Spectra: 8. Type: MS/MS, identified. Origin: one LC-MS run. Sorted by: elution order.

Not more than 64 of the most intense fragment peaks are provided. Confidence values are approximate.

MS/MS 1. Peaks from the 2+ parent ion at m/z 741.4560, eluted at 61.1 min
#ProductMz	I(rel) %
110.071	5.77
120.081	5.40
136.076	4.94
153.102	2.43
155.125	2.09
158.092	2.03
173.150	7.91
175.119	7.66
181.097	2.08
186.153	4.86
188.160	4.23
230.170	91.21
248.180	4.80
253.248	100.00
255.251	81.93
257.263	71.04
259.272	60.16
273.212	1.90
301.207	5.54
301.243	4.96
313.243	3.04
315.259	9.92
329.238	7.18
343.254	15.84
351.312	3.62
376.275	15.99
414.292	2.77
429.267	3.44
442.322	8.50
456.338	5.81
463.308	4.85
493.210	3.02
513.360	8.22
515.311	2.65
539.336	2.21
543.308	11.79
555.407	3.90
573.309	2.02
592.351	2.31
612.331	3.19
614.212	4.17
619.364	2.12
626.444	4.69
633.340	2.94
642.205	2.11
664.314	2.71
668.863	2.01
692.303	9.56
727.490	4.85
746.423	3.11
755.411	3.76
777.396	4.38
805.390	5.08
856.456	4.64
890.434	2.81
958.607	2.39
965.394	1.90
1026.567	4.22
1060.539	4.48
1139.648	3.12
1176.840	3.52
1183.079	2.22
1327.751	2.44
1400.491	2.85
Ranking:
1. (+229.16)-LLGLTYESK(+229.16) [0.90]
What each peak is: 230.170 is whole tag | 376.275 is y1 | 343.254 is b1 | 315.259 is a1 | 513.360 is b3 | 456.338 is b2 | 136.076 is imm Y | 727.490 is b5 | 463.308 is y2 | 626.444 is b4 | 856.456 is y5 | 1026.567 is y7 | 755.411 is y4 | 1139.648 is y8 | 592.351 is y3

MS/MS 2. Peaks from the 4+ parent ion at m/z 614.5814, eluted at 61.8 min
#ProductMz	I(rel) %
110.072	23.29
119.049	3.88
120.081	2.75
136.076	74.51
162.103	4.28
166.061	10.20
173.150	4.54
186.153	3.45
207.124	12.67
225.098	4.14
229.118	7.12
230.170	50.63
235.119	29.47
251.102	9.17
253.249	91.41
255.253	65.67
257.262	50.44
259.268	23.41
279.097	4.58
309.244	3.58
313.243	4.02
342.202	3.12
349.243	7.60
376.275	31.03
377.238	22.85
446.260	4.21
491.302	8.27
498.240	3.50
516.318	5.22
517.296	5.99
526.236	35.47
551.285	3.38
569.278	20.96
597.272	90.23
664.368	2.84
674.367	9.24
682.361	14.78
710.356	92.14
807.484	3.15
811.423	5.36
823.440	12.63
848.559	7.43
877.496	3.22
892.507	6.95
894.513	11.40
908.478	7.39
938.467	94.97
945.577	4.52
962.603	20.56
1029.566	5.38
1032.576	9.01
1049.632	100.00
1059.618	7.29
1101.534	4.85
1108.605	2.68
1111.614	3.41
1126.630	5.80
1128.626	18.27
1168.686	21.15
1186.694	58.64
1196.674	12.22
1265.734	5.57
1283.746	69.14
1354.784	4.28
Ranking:
1. [+229.1629]-FC[+45.9877]ALIDYAPHSNK[+229.1629]DK[+229.1629] [0.90]
What each peak is: 1049.632 is y5 | 938.467 is b6 | 710.356 is b4 | 597.272 is b3 | 136.076 is imm Y | 1283.746 is y7 | 1186.694 is y6 | 230.170 is whole tag | 526.236 is b2 | 376.275 is y1 | 235.119 is internal PH | 110.072 is imm H | 377.238 is b1 | 1168.686 is y6-H2O | 569.278 is a3 | 962.603 is y4 | 682.361 is a4 | 207.124 is internal PH-CO | 823.440 is b5 | 674.367 is internal SNK[+229.1629]D | 251.102 is internal DY-CO | 491.302 is y2 | 349.243 is a1 | 848.559 is y3 | 908.478 is internal PHSNK[+229.1629]D | 229.118 is internal ID | 1265.734 is y7-H2O | 516.318 is y5-H2O++ | 1101.534 is b7 | 279.097 is internal DY | 945.577 is y4-NH3 | 1354.784 is y8 | 225.098 is internal HS | 498.240 is a2 | 342.202 is internal LID | 120.081 is imm F

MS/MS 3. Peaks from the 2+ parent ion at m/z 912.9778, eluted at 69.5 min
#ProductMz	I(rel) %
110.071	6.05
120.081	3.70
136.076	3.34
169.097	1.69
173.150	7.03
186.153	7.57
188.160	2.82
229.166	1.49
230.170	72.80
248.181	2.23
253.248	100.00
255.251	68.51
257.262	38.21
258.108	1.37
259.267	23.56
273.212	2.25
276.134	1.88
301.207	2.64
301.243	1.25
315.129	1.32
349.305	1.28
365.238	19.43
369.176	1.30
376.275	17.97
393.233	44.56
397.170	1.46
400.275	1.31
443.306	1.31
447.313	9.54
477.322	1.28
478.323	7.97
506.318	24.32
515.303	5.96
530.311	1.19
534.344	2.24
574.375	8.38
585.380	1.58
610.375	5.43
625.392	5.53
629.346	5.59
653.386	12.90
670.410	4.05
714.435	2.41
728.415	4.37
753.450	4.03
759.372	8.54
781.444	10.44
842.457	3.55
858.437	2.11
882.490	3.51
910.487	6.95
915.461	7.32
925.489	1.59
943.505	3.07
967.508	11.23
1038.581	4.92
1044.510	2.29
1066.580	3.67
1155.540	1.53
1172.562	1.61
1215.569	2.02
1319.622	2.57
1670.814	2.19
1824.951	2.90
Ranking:
1. [+229.1629]-YLFQEGVC[+45.9877]YAK[+229.1629] [0.90]
What each peak is: 230.170 is whole tag | 393.233 is b1 | 506.318 is b2 | 365.238 is a1 | 376.275 is y1 | 653.386 is b3 | 967.508 is b6 | 781.444 is b4 | 447.313 is y2 | 759.372 is y4 | 478.323 is a2 | 915.461 is y6 | 910.487 is b5 | 625.392 is a3 | 610.375 is y3 | 1038.581 is a7 | 753.450 is a4 | 120.081 is imm F | 1066.580 is b7 | 882.490 is a5 | 136.076 is imm Y | 1824.951 is prec | 1319.622 is y9 | 1044.510 is y7 | 858.437 is y5 | 1215.569 is b8 | 1172.562 is y8 | 1155.540 is y8-NH3 | 315.129 is internal QEG
Likely co-fragmented peptide: (+229.16)-AVDNVNTIIAPALIGK(+229.16)DPTK(+229.16) [z=3] - 400.275 is b2 | 477.322 is y2 | 515.303 is b3 | 574.375 is y3 | 629.346 is b4 | 728.415 is b5 | 842.457 is b6 | 943.505 is b7

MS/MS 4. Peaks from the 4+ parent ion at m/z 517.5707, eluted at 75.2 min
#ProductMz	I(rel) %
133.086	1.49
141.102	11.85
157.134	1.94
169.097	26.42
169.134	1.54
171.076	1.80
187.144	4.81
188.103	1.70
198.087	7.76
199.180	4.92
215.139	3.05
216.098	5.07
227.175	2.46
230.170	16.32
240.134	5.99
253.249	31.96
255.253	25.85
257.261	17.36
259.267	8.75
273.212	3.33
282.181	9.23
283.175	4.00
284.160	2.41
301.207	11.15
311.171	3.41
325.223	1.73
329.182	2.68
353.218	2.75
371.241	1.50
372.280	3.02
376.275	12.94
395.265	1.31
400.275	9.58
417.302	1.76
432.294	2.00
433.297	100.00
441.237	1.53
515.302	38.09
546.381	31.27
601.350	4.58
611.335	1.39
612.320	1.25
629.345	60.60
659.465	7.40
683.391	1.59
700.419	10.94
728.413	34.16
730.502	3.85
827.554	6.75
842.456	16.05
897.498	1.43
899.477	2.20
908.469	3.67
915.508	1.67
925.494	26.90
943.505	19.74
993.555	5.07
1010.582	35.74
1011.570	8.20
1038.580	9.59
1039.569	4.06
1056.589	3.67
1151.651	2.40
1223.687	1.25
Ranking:
1. (+229.16)-AVDNVNTIIAPALIGK(+229.16) [0.99]
What each peak is: 433.297 is y2 | 629.345 is b4 | 515.302 is b3 | 728.413 is b5 | 546.381 is y3 | 925.494 is b7-H2O | 169.097 is internal AP | 943.505 is b7 | 230.170 is whole tag | 842.456 is b6 | 376.275 is y1 | 141.102 is internal AP-CO | 301.207 is b1 | 700.419 is a5 | 1038.580 is b8-H2O | 400.275 is b2 | 282.181 is internal IAP | 198.087 is internal NT-H2O | 659.465 is y4 | 827.554 is y6 | 240.134 is internal APA | 216.098 is internal NT | 199.180 is internal II-CO | 187.144 is internal TI-CO | 601.350 is a4 | 1039.569 is b8-NH3 | 730.502 is y5 | 1056.589 is b8 | 311.171 is internal NTI-H2O | 273.212 is a1 | 215.139 is internal TI | 372.280 is a2 | 353.218 is internal IAPA | 329.182 is internal NTI | 227.175 is internal II | 1151.651 is b9-H2O | 188.103 is internal NT-CO | 915.508 is a7 | 611.335 is b4-H2O | 395.265 is internal IIAP | 612.320 is b4-NH3 | 1223.687 is b10-NH3

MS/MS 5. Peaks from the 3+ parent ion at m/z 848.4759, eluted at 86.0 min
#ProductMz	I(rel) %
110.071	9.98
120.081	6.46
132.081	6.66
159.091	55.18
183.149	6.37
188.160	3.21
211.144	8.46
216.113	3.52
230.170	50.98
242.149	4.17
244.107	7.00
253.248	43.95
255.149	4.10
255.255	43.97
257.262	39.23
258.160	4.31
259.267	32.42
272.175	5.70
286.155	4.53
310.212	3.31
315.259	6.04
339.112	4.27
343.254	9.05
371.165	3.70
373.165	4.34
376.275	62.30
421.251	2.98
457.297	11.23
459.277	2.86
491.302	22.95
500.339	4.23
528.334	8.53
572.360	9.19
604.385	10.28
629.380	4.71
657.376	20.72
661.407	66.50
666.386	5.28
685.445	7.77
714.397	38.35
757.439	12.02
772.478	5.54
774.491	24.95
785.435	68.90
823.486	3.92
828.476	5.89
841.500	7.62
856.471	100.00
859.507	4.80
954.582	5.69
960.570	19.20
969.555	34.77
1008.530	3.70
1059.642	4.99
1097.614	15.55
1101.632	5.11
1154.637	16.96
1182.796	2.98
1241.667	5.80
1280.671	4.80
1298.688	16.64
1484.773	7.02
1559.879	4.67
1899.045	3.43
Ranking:
1. (+229.16)-INAEGAALQGSGWVWLGLDK(+229.16) [0.99]
What each peak is: 856.471 is b7 | 785.435 is b6 | 661.407 is y4 | 376.275 is y1 | 159.091 is imm W | 230.170 is whole tag | 714.397 is b5 | 969.555 is b8 | 774.491 is y5 | 491.302 is y2 | 657.376 is b4 | 960.570 is y6 | 1154.637 is b10 | 1298.688 is b12 | 1097.614 is b9 | 757.439 is a6 | 457.297 is b2 | 604.385 is y3 | 343.254 is b1 | 528.334 is b3 | 1484.773 is b13 | 244.107 is internal GW | 315.259 is a1 | 828.476 is a7 | 1241.667 is b11 | 1059.642 is y7 | 1280.671 is b12-H2O | 629.380 is a4 | 286.155 is internal WV | 258.160 is internal WV-CO | 500.339 is a3 | 242.149 is internal LQ | 216.113 is internal GW-CO

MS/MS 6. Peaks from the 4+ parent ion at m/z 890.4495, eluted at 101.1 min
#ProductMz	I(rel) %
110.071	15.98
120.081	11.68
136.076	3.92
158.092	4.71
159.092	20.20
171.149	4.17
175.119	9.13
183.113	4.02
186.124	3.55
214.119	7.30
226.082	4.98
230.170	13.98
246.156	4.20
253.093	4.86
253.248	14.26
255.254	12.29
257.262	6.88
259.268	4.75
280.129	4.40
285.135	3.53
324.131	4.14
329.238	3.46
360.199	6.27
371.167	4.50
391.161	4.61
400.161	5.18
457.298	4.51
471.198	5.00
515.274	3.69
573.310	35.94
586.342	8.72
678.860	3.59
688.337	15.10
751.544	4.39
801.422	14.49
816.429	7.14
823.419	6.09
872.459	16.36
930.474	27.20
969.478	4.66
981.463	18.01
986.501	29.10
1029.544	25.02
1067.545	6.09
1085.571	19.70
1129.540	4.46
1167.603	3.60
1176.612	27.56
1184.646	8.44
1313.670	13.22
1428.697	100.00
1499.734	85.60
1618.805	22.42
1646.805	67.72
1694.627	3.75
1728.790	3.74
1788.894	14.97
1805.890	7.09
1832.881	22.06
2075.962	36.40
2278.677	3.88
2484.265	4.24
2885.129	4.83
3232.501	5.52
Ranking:
1. (+229.16)-VGAETENVFHDAFWENLSVVVNALDNVNAR [0.99]
What each peak is: 1428.697 is b11 | 1499.734 is b12 | 1646.805 is b13 | 2075.962 is b16 | 573.310 is y5 | 986.501 is y9 | 1176.612 is b9 | 930.474 is b7 | 1029.544 is b8 | 1618.805 is a13 | 1832.881 is b14 | 159.092 is imm W | 1085.571 is y10 | 981.463 is b15++ | 872.459 is y8 | 110.071 is imm H | 688.337 is y6 | 801.422 is y7 | 230.170 is whole tag | 1313.670 is b10 | 120.081 is imm F | 175.119 is y1 | 586.342 is b4 | 1184.646 is y11 | 214.119 is internal NV | 816.429 is b6 | 360.199 is y3 | 400.161 is internal FHD | 471.198 is internal FHDA | 253.093 is internal HD | 158.092 is y1-NH3 | 969.478 is y9-NH3 | 457.298 is b3 | 1129.540 is b18-H2O++ | 246.156 is y2 | 324.131 is internal HDA | 1167.603 is y11-NH3 | 186.124 is internal NV-CO | 285.135 is internal FH | 329.238 is b1

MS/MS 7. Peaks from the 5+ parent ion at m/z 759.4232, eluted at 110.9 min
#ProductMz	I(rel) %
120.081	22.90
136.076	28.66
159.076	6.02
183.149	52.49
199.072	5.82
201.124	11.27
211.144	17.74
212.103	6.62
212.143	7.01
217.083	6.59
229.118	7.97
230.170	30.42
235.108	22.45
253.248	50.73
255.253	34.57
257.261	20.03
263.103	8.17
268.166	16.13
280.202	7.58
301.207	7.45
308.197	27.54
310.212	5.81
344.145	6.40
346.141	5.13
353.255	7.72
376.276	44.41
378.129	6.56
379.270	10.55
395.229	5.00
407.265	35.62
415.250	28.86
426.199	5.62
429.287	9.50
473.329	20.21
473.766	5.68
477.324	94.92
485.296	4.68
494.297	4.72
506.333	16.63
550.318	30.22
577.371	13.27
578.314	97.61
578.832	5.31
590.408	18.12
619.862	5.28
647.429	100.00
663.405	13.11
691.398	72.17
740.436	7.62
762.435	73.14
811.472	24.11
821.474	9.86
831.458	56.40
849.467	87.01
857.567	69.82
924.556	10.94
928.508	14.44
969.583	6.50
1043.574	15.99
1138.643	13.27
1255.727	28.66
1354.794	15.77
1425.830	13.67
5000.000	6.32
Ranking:
1. (+229.16)-ANYLASPPLVVAYALAGTVDIDFDTEPIGITK(+229.16) [0.90]
What each peak is: 647.429 is y4 | 578.314 is b3 | 477.324 is y2 | 849.467 is b6 | 762.435 is b5 | 691.398 is b4 | 857.567 is y6 | 831.458 is b6-H2O | 183.149 is internal PL-CO | 376.276 is y1 | 407.265 is internal PPLV | 230.170 is whole tag | 550.318 is a3 | 415.250 is b2 | 136.076 is imm Y | 1255.727 is b10 | 308.197 is internal PPL | 120.081 is imm F | 235.108 is internal AY | 590.408 is y3 | 211.144 is internal PL | 506.333 is internal PPLVV | 268.166 is internal PIG | 1043.574 is b8 | 1354.794 is b11 | 928.508 is b7-H2O | 1425.830 is b12 | 577.371 is internal PPLVVA | 1138.643 is b9-H2O | 663.405 is a4 | 201.124 is internal TV | 821.474 is a6 | 429.287 is y6++ | 263.103 is internal DF | 229.118 is internal DI | 301.207 is b1 | 217.083 is internal DT | 378.129 is internal DFD | 969.583 is y7-NH3 | 344.145 is internal DID | 159.076 is internal AS | 199.072 is internal DT-H2O | 310.212 is internal PLV | 395.229 is internal SPPL | 485.296 is y7-NH3++

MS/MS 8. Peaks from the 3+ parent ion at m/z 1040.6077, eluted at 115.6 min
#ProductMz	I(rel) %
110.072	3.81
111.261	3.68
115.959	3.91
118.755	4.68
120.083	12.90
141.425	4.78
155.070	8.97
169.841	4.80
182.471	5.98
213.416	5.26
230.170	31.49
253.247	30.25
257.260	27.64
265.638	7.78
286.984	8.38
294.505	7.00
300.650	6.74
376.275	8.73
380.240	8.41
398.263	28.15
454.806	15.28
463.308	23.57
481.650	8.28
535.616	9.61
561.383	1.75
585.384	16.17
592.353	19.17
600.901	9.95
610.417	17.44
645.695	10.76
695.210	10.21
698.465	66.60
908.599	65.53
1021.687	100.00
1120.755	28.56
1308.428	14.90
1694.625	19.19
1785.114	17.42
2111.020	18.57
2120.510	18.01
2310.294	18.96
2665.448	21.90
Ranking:
1. (+229.16)-ILELPILVVLDEAYIEFSQIESK(+229.16) [0.90]
What each peak is: 1021.687 is b7 | 698.465 is b4 | 908.599 is b6 | 230.170 is whole tag | 1120.755 is b8 | 463.308 is y2 | 592.353 is y3 | 585.384 is b3 | 120.083 is imm F | 376.275 is y1

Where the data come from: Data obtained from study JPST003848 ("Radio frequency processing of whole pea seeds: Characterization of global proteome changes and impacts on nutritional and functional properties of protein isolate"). The sample comes from Lathyrus oleraceus subsp. oleraceus. Sample details: material: seed protein isolate. Proteins were subjected to digestion with trypsin. Mass spectrometer used: Q Exactive.